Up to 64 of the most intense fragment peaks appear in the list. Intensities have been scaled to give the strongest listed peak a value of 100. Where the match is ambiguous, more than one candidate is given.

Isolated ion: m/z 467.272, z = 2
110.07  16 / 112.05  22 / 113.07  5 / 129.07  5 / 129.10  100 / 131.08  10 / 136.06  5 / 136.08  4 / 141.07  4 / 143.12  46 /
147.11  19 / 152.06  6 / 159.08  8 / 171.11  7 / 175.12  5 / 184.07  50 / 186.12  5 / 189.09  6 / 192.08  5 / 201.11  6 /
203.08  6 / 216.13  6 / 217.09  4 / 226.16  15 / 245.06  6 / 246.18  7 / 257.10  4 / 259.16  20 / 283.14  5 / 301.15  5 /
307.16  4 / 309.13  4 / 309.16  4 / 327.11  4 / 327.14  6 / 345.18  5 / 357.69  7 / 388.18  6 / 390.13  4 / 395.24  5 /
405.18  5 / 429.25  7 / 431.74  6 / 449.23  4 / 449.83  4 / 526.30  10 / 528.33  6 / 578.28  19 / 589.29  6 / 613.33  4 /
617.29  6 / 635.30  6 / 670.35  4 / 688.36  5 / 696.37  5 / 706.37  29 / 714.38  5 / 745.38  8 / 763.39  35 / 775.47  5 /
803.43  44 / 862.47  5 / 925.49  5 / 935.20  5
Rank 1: GTSSKQVVK
Probability: 90%
Mods: none
Elemental formula: C39H72N12O14
Organism: Homo sapiens
Measured neutral mass: 932.529 Da
Fragment annotation:
110.07  16 ? / 112.05  22 ? / 113.07  5 ? / 129.07  5 ? / 129.10  100 y1-18 / 131.08  10 a2 / 136.06  5 ? / 136.08  4 ? / 141.07  4 b2-18 / 143.12  46 ? /
147.11  19 y1 / 152.06  6 ? / 159.08  8 b2 / 171.11  7 ? / 175.12  5 ? / 184.07  50 ? / 186.12  5 ? / 189.09  6 ? / 192.08  5 ? / 201.11  6 ? /
203.08  6 ? / 216.13  6 ? / 217.09  4 ? / 226.16  15 ? / 245.06  6 ? / 246.18  7 y2 / 257.10  4 ? / 259.16  20 ? / 283.14  5 ? / 301.15  5 ? /
307.16  4 ? / 309.13  4 ? / 309.16  4 ? / 327.11  4 ? / 327.14  6 ? / 345.18  5 ? / 357.69  7 ? / 388.18  6 ? / 390.13  4 ? / 395.24  5 ? /
405.18  5 ? / 429.25  7 ? / 431.74  6 ? / 449.23  4 ? / 449.83  4 ? / 526.30  10 ? / 528.33  6 ? / 578.28  19 ? / 589.29  6 b6 / 613.33  4 ? /
617.29  6 ? / 635.30  6 ? / 670.35  4 b7-18 / 688.36  5 b7 / 696.37  5 ? / 706.37  29 ? / 714.38  5 ? / 745.38  8 ? / 763.39  35 ? / 775.47  5 y7 /
803.43  44 ? / 862.47  5 ? / 925.49  5 ? / 935.20  5 ?

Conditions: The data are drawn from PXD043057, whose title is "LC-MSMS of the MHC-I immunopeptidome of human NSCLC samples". The sample was obtained from Homo sapiens. Experimental condition: material: lung tumor tissue; clinical group: non-small cell lung carcinoma; extract: MHC class I immunoprecipitation (W6/32), eluted peptides. The workflow contained no protease digestion step. Instrument for these spectra: orbitrap.